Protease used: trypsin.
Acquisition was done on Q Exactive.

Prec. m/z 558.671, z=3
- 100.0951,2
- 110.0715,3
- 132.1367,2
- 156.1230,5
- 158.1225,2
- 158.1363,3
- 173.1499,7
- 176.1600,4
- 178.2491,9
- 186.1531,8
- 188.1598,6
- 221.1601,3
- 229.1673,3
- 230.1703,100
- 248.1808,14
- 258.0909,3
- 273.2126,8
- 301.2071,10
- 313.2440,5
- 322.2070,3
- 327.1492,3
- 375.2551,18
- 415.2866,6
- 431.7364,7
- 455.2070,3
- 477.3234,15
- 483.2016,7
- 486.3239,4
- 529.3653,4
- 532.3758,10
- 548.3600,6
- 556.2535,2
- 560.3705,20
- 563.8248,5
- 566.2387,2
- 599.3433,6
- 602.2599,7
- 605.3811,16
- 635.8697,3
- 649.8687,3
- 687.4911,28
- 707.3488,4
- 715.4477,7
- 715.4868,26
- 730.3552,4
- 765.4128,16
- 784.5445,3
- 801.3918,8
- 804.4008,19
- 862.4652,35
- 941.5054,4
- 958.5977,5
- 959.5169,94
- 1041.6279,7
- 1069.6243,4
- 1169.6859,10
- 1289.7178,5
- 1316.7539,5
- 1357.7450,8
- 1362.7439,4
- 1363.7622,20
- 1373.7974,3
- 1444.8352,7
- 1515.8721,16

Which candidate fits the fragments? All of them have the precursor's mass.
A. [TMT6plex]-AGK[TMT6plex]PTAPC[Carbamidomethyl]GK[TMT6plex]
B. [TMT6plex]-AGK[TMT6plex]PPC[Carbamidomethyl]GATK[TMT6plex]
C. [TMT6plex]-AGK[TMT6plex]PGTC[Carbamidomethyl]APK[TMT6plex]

B; [TMT6plex]-AGK[TMT6plex]PPC[Carbamidomethyl]GATK[TMT6plex].

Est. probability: 99%
What each peak is: 230.1703 is intact tag, 258.0909 is int PC[Carbamidomethyl], 273.2126 is a1, 301.2071 is b1, 415.2866 is int GK[TMT6plex], 431.7364 is y6++, 477.3234 is y2, 483.2016 is int PPC[Carbamidomethyl]GA, 548.3600 is y3, 563.8248 is b7++, 599.3433 is b8++, 605.3811 is y4, 649.8687 is b9++, 687.4911 is a3, 715.4868 is b3, 765.4128 is y5, 862.4652 is y6, 941.5054 is y7-H2O, 959.5169 is y7, 1041.6279 is a6, 1069.6243 is b6, 1373.7974 is y9